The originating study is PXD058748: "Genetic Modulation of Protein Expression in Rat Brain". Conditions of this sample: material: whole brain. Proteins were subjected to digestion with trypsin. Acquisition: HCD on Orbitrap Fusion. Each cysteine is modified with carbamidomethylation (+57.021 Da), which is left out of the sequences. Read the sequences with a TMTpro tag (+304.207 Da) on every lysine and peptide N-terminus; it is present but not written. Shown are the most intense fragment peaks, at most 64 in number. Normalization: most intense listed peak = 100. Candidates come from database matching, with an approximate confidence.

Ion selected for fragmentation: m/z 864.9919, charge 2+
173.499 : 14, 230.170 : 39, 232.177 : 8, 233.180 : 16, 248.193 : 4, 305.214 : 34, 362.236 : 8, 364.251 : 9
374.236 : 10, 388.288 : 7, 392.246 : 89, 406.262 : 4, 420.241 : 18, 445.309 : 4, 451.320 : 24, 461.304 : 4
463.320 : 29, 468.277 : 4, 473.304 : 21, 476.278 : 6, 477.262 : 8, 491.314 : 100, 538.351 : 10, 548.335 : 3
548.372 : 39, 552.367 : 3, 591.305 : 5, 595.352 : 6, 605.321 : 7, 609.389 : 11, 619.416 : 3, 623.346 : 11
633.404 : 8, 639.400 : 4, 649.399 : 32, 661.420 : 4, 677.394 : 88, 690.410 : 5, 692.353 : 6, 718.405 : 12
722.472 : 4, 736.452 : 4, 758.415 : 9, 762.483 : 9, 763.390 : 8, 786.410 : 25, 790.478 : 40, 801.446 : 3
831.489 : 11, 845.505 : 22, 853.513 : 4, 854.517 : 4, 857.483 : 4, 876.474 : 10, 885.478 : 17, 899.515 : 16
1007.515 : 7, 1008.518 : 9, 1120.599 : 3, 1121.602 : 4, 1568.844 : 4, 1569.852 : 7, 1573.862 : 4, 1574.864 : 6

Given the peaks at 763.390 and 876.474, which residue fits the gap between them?
Peak-to-peak difference 113.084; matches leucine or isoleucine (L/I), residue mass 113.084.

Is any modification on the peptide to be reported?
None to report.

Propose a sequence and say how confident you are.
DGNTALMIASK
P(correct): 99%
Alternatives: none

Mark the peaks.
392.246: a1; 305.214: whole tag; 451.320: y1; 420.241: b1; 609.389: y3; 538.351: y2; 876.474: b6; 763.390: b5; 477.262: b2; 1007.515: b7; 692.353: b4; 591.305: b3; 1121.602: b8 13C; 853.513: y5; 722.472: y4; 1120.599: b8